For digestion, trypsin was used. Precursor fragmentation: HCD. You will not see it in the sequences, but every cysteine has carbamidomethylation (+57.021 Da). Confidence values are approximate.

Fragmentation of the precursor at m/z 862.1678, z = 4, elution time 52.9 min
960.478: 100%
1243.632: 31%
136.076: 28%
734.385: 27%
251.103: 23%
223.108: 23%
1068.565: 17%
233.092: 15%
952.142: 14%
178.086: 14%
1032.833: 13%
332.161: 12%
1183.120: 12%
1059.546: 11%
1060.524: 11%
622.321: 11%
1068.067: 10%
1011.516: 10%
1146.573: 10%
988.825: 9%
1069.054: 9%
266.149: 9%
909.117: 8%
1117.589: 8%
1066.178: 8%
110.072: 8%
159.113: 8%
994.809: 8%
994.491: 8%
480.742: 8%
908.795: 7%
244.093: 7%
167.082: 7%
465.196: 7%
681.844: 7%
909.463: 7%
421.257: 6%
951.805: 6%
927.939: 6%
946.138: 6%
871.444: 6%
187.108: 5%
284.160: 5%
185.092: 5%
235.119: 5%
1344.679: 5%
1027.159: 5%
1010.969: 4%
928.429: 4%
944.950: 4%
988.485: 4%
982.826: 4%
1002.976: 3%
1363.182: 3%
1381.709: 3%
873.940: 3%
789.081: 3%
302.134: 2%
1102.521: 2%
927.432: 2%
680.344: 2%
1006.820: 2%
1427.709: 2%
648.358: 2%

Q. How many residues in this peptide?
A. It contains 30 residues.

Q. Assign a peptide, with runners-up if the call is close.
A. YSVDQENNMMVLVSRAVEHPSVPESPEFVR [secure, 99%]

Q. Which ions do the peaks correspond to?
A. y3 (421.257) | y6 (734.385) | y8 (960.478) | y8++ (480.742) | y9 (1059.546) | y10 (1146.573) | y11 (1243.632) | y11++ (622.321) | y18++ (1011.516) | y19++ (1068.067) | y20++ (1117.589) | y21++ (1183.120) | y21+++ (789.081) | y24+++ (908.795) | y25+++ (951.805) | y26+++ (994.491) | y27+++ (1032.833) | b2 (251.103) | b4 (465.196) | y12-H2O++ (681.844) | y16-H2O++ (909.463) | b2-H2O (233.092) | b3-H2O (332.161) | a2 (223.108) | internal SV-CO (159.113) | internal PS-H2O (167.082) | internal PS (185.092) | internal SV (187.108) | internal HP (235.119) | internal DQ (244.093) | internal PSV-H2O (266.149) | internal PSV (284.160) | internal SVD (302.134) | imm H (110.072) | imm Y (136.076) | y25+++ isotope (952.142) | y19++ isotope (1068.565)

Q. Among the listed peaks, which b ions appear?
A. b2 and b4.